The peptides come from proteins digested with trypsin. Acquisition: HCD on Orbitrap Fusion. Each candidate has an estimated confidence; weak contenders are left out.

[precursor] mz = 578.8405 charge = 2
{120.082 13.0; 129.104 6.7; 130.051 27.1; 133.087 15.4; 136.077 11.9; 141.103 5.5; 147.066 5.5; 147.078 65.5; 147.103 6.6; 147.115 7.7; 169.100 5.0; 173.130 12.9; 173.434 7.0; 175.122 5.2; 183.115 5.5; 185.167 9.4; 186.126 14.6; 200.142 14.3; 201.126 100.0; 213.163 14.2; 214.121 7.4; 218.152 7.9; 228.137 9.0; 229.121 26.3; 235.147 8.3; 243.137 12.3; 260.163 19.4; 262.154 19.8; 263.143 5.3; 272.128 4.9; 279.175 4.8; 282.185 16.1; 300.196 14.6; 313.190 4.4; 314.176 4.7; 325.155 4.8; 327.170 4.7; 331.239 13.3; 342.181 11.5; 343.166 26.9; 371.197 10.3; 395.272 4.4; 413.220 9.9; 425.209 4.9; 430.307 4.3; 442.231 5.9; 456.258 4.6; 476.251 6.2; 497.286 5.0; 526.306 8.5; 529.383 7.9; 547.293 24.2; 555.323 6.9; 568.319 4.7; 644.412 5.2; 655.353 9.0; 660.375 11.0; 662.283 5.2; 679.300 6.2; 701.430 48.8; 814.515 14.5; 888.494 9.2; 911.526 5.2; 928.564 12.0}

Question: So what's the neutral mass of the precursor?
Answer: 1155.666 Da, where the mass equals 2 times (m/z − 1.00728).

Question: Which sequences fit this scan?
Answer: {"DLNIGDVVLAK": "99%"}

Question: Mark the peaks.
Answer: 129.104: y1-H2O, 147.115: y1, 200.142: y2-H2O, 201.126: a2, 218.152: y2, 229.121: b2, 272.128: int GDV, 314.176: int DVV, 325.155: b3-H2O, 331.239: y3, 343.166: b3, 371.197: int GDVV, 430.307: y4, 529.383: y5, 644.412: y6, 701.430: y7, 814.515: y8, 911.526: y9-NH3, 928.564: y9

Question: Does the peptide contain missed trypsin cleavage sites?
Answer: Count: 0.

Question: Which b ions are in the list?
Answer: b2 and b3.

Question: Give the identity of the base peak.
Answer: m/z 201.126: a2, the first 2 residues (DL), charge 1+, minus CO.

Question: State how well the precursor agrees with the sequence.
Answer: The deviation from the calculated m/z of 578.8322 is +14.3 ppm.